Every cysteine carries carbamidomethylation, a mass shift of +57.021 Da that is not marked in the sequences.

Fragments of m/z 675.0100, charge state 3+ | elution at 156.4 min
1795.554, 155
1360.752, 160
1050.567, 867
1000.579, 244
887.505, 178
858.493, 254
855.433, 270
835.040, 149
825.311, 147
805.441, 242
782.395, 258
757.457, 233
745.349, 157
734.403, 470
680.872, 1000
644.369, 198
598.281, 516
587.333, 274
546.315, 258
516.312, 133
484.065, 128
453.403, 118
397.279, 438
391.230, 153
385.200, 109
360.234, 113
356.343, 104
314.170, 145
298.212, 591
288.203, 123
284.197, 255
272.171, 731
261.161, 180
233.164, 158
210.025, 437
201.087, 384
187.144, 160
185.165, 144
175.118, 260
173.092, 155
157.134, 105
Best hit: EALFSDPNVYDILWGKR
Posterior probability: 0.90
Also possible: nothing close
PTMs: none | Monoisotopic mass: 2022.0211 Da | Precursor error: -6.4 ppm | Bond coverage: 8 of 16 | Protein match: Phospholipid/glycerol acyltransferase domain-containing protein (CELE_Y38C1AA.1, H2KZW8) | Protein positions: 204-220 | Protein's organism: Caenorhabditis elegans
Peak annotations: 173.092 (a2+) | 175.118 (y1+) | 201.087 (b2+) | 314.170 (b3+) | 360.234 (y3+) | 546.315 (y4+) | 680.872 (y11++) | 855.433 (y14++) | 887.505 (y7+) | 1050.567 (y8+) | 1360.752 (y11+)

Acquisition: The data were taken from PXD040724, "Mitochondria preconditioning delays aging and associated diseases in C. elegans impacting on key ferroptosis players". Source organism: Caenorhabditis elegans. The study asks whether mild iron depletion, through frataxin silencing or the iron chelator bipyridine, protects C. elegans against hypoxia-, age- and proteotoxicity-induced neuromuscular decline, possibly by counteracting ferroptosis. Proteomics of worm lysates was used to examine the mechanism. Digestion protease: trypsin. Tandem mass spectra were obtained on Q Exactive.